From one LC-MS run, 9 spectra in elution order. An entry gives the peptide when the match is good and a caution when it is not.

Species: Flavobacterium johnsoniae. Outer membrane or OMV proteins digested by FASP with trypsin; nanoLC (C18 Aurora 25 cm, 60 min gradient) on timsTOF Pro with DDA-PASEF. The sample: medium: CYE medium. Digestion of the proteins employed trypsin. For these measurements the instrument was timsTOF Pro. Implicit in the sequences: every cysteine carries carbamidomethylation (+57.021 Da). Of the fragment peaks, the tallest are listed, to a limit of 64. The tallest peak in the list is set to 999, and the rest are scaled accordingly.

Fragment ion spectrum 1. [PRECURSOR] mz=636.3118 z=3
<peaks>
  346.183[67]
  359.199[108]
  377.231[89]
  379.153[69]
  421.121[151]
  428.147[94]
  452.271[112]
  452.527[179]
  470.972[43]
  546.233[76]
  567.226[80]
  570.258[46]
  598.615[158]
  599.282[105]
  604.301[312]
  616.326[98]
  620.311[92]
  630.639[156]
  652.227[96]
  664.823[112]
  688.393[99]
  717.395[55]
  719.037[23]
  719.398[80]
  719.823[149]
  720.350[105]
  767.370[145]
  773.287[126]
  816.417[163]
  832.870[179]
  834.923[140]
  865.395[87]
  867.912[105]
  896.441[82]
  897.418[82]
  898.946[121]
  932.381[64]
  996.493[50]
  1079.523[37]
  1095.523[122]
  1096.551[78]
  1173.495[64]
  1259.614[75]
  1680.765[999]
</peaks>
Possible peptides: no peptide assigned

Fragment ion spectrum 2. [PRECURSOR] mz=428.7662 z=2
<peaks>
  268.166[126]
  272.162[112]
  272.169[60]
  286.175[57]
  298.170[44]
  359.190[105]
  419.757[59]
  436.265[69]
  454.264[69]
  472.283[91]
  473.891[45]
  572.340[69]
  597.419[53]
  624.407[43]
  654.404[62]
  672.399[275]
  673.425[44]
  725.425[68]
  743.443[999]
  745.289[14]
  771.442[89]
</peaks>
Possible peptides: none found

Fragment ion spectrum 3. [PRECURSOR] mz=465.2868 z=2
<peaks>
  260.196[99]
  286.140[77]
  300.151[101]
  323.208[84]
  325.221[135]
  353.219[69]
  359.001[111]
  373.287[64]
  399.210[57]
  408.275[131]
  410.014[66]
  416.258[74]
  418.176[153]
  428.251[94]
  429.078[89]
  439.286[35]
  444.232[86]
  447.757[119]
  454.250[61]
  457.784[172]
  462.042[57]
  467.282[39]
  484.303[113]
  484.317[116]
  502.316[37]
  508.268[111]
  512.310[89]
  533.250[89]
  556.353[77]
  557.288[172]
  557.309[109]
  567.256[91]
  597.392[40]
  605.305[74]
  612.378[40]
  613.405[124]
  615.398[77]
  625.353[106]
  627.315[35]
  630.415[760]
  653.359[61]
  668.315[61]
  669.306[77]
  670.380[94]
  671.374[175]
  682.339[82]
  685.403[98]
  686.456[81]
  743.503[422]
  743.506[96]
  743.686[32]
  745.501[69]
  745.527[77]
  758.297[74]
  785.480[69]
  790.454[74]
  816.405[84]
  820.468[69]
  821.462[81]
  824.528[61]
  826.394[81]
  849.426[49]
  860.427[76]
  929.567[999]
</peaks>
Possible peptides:
* ADLKEIIK, probability 50%
Fragment ions: 260.20 is y2 | 300.15 is b3 | 373.29 is y3 | 428.25 is b4 | 484.32 is y4-H2O | 502.32 is y4 | 557.29 is b5 | 630.42 is y5 | 653.36 is b6-NH3 | 670.38 is b6 | 743.50 is y6 | 929.57 is precursor

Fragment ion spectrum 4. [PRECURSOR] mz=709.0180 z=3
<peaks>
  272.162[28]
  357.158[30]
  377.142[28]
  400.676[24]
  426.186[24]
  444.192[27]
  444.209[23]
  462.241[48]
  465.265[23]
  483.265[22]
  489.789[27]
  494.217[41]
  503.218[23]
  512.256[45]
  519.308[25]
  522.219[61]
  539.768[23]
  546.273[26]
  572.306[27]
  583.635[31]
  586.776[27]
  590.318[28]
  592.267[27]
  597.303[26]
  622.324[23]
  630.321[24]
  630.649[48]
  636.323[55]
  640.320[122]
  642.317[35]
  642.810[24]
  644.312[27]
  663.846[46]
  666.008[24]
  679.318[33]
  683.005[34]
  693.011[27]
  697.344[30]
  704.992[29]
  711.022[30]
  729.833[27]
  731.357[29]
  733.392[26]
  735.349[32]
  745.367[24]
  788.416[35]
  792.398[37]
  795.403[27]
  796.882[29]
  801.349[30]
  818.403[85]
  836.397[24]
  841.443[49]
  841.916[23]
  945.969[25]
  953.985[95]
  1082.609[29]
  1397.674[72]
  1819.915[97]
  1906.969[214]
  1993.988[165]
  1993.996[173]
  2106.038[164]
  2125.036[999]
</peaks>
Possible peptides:
* MSSALTHILKNECPVCHK, probability 99%
Bond coverage: 11 of 17
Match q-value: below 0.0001
Protein's organism: Flavobacterium johnsoniae
Fragment ions: 272.16 is internal SAL | 357.16 is internal CPV | 377.14 is b4 | 400.68 is y6^2 | 426.19 is y3-H2O | 444.21 is y3 | 494.22 is internal PVCH | 522.22 is y8^2 | 590.32 is b11-NH3^2 | 636.32 is y16^3 | 640.32 is y5 | 642.81 is y10^2 | 818.40 is y13^2 | 953.99 is y16^2 | 1082.61 is b10 | 1397.67 is y11 | 1819.92 is y15 | 1906.97 is y16 | 1994.00 is y17 | 2125.04 is precursor

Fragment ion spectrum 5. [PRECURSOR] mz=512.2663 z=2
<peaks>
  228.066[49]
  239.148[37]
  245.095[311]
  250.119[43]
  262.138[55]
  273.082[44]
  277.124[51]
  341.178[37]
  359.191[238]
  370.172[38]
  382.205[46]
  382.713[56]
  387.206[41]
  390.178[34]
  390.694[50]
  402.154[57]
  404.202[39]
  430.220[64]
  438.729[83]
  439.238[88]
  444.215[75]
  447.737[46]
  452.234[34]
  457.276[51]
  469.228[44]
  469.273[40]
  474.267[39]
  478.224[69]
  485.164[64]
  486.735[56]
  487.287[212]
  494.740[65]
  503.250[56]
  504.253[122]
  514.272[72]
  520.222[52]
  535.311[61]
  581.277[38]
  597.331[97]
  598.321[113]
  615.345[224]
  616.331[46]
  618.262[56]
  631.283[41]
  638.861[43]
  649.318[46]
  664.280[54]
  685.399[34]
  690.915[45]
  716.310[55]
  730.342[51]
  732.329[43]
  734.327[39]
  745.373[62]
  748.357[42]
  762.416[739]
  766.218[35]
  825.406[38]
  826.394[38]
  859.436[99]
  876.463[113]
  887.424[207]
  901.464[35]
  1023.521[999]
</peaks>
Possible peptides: no reliable match

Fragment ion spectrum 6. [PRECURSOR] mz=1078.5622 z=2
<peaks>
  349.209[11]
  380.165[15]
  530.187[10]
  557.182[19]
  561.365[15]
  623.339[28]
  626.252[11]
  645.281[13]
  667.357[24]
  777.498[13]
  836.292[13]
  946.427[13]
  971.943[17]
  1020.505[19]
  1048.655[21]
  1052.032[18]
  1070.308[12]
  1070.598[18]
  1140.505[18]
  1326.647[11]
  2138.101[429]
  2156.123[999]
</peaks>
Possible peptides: not identified

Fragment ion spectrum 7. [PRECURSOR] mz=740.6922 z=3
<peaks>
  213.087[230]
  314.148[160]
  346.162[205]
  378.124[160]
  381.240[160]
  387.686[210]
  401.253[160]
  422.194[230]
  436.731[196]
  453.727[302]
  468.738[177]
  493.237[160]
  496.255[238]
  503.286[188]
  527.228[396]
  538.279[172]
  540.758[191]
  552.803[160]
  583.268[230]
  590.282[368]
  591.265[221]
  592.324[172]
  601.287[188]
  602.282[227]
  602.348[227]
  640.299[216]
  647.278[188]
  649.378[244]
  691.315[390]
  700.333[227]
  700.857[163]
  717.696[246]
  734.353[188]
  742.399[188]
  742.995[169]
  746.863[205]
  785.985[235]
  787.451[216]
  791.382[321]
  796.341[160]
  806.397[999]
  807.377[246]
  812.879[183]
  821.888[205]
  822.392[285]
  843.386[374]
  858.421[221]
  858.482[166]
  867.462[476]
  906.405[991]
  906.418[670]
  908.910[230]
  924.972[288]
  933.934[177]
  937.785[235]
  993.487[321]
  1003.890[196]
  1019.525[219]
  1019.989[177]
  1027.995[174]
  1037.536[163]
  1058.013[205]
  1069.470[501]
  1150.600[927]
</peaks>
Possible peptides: no peptide assigned
Seems to contain ions of: SRFFNATVNLYNTTWNDR (3+), giving 538.28 is b4 | 691.32 is y5 | 906.41 is y7 | 1069.47 is y8 | 1150.60 is b10

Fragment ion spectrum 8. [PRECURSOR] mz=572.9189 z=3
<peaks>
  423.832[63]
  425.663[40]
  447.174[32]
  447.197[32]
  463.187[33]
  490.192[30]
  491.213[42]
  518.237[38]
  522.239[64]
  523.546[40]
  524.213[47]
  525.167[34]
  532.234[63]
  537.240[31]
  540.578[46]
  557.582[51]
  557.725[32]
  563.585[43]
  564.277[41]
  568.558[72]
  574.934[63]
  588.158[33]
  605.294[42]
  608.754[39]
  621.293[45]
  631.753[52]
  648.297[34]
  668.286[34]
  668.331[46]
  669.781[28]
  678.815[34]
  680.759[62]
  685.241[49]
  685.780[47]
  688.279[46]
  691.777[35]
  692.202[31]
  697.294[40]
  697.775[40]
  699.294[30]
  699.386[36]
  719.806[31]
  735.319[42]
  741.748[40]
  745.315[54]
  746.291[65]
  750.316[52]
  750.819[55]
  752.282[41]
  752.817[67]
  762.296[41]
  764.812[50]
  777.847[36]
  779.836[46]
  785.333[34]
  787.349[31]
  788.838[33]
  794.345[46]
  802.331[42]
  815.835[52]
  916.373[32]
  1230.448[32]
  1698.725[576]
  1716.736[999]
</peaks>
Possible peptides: unidentified

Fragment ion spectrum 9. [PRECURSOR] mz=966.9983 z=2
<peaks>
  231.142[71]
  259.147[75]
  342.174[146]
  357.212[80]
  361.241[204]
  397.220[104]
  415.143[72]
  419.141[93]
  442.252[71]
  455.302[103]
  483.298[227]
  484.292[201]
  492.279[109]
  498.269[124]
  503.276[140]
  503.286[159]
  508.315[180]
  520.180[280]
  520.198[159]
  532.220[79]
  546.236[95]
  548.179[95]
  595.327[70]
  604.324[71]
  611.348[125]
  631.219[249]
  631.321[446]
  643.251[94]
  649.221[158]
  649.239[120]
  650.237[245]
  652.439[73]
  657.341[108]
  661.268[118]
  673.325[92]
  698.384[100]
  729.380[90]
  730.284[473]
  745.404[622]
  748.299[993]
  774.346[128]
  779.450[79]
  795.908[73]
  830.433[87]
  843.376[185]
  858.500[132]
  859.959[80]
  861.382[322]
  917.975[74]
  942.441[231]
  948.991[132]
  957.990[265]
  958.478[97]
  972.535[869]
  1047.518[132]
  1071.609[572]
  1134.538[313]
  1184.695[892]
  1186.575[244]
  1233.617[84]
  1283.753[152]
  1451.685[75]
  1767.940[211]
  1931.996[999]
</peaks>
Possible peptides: not identified
Seems to contain ions of: VNQVGLSVSGGFDYFITK (2+), giving 498.27 is b5 | 508.32 is y4 | 611.35 is b6 | 698.38 is b7 | 1047.52 is y9 | 1233.62 is y11